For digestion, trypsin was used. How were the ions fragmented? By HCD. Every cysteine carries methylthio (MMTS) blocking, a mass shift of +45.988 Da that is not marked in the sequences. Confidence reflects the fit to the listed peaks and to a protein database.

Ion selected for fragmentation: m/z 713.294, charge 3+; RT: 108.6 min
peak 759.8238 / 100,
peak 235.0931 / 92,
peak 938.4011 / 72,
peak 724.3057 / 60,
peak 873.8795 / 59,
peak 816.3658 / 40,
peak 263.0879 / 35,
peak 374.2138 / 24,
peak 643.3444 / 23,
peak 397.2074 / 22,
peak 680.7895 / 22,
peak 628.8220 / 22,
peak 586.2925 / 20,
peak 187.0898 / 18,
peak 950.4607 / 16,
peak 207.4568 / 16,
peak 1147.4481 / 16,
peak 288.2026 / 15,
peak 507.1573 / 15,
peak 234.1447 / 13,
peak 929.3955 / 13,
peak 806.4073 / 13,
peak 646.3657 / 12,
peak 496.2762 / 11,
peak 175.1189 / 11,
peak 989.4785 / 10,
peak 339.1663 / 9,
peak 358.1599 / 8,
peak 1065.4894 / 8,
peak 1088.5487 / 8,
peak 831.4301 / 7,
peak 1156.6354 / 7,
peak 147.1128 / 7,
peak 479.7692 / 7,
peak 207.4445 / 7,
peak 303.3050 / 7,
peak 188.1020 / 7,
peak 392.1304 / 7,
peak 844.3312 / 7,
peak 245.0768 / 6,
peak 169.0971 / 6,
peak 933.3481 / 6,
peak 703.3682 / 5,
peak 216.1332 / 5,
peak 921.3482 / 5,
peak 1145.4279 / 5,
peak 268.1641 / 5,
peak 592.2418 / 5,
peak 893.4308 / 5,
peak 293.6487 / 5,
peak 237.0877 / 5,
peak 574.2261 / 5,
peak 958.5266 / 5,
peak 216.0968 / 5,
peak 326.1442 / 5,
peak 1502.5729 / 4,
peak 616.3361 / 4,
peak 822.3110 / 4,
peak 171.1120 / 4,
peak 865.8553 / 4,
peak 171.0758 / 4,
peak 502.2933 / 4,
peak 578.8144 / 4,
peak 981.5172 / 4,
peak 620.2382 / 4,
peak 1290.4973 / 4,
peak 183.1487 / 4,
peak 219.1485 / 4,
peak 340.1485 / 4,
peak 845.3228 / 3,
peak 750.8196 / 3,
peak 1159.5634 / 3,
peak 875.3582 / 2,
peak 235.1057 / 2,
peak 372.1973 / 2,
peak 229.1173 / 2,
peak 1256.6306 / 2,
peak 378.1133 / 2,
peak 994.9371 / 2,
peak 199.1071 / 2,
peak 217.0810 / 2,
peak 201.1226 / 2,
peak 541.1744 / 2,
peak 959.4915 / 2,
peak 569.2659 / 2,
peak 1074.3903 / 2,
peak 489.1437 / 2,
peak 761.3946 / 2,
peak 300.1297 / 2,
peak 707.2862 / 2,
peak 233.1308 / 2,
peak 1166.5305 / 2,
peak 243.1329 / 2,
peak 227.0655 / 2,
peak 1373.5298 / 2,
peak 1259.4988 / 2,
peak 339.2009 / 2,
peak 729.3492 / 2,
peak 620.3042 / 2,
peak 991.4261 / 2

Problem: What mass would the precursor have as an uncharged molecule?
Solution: Neutral mass: 2136.860 Da; formula: (m/z − 1.00728) × 3.

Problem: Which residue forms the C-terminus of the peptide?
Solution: Arginine, written R.

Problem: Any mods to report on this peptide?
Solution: No, none.

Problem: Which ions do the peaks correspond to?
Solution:
- y1 +R, 175.12
- y3 +AQ, 374.21
- y5 +PD, 586.29
- y5 2+, 293.65
- y8 +CGE, 921.35
- y10 +PE, 1147.45
- y10 2+, 574.23
- y12 2+ +GR, 680.79
- y13 2+ +S, 724.31
- y14 2+ +A, 759.82
- y15 2+ +L, 816.37
- y16 2+ +D, 873.88
- y17 2+ +E, 938.40
- y18 2+ +L, 994.94
- b2 +CL, 263.09
- b3 +E, 392.13
- b4 +D, 507.16
- b5 +L, 620.24
- b9, 991.43
- y5-NH3, 569.27
- y14-H2O 2+, 750.82
- y17-H2O 2+, 929.40
- b2-H2O, 245.08
- b4-H2O, 489.14
- a2, 235.09
- a5, 592.24
- p-H2O 3+, 707.29
- internal-DL-CO, 201.12
- internal-ASG, 216.10
- internal-DL, 229.12
- internal-LE, 243.13
- internal-LED-H2O, 340.15
- internal-LED, 358.16
- internal-ASGR, 372.20

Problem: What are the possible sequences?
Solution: CLEDLASGRPECGEPDAQR, very strong